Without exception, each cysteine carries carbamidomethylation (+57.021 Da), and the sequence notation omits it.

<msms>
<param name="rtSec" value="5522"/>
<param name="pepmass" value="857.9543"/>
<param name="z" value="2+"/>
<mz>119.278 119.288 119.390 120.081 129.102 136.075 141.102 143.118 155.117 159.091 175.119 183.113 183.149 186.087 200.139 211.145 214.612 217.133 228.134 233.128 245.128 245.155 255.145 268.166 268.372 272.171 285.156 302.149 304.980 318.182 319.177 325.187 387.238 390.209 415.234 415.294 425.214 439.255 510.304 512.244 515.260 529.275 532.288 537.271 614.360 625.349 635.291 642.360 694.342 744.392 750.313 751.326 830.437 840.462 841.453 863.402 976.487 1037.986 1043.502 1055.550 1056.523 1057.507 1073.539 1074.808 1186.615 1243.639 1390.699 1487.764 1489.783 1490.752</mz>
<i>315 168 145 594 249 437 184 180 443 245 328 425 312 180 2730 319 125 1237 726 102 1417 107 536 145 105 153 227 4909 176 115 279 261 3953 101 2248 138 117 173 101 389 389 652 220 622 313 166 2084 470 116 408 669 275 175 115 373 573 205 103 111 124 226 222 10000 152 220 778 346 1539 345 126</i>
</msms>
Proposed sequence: NIPFGIPLIDGGMNTR (99%)
Formula: C76H123N21O22S
Error: +4.0 ppm
Explained intensity: 74%
Cleavages seen: 11 of 15
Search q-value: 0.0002
Observed mass: 1713.894 Da
Order not shown by the fragments: N1-I2, G11-M13, N14-T15
Assigned peaks: 1073.539 y10, 302.149 PFG internal, 200.139 a2, 415.234 IPFG internal, 635.291 y6, 1487.764 y14, 245.128 PF internal, 217.133 PF-CO internal, 1243.639 y12, 228.134 b2, 750.313 y7, 529.275 b5, 537.271 y10²⁺, 120.081 Imm-F, 863.402 y8, 642.360 b6, 744.392 y14²⁺, 512.244 b5-NH3, 1390.699 y13, 175.119 y1, 211.145 IP internal, 614.360 a6, 183.149 IP-CO internal, 325.187 b3, 1056.523 y10-NH3, 1186.615 y11, 976.487 y9, 439.255 PLID internal, 268.166 GIP internal, 318.182 FGI internal, 390.209 y3

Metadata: Proteolytic enzyme: trypsin. Instrument: Q Exactive HF-X; fragmentation: HCD.